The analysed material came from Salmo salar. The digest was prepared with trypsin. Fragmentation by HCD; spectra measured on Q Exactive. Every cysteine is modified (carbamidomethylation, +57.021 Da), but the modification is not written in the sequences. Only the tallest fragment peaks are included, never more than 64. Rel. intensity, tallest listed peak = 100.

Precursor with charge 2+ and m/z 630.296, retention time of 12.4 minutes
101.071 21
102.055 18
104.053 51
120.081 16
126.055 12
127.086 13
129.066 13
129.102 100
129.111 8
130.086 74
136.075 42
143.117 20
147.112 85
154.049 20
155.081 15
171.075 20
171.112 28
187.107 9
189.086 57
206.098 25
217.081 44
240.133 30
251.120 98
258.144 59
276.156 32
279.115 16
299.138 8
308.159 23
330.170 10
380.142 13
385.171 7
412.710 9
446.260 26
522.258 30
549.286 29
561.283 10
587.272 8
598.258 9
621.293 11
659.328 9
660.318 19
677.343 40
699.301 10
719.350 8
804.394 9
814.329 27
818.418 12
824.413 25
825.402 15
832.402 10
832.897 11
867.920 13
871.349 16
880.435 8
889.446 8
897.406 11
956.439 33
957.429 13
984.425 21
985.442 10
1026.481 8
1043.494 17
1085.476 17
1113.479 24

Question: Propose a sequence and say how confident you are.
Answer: SEYYRDGIEK
Confidence: 0.99

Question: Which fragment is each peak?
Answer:
* 147.112 = y1
* 276.156 = y2
* 446.260 = y4
* 561.283 = y5
* 880.435 = y7
* 1043.494 = y8
* 522.258 = y8(2+)
* 217.081 = b2
* 380.142 = b3
* 699.301 = b5
* 814.329 = b6
* 871.349 = b7
* 984.425 = b8
* 1113.479 = b9
* 129.102 = y1-H2O
* 130.086 = y1-NH3
* 258.144 = y2-H2O
* 1026.481 = y8-NH3
* 189.086 = a2
* 956.439 = a8
* 1085.476 = a9
* 621.293 = prec-H2O(2+)
* 598.258 = int(YYRD)
* 102.055 = immonium E
* 129.111 = immonium R
* 136.075 = immonium Y

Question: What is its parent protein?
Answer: Complement C3 (LOC106569365, A0A1S3LZ12), residues 906 to 915.

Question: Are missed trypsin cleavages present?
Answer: Uncut after R5; total 1.

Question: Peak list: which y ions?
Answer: y1, y2, y4, y5, y7 and y8.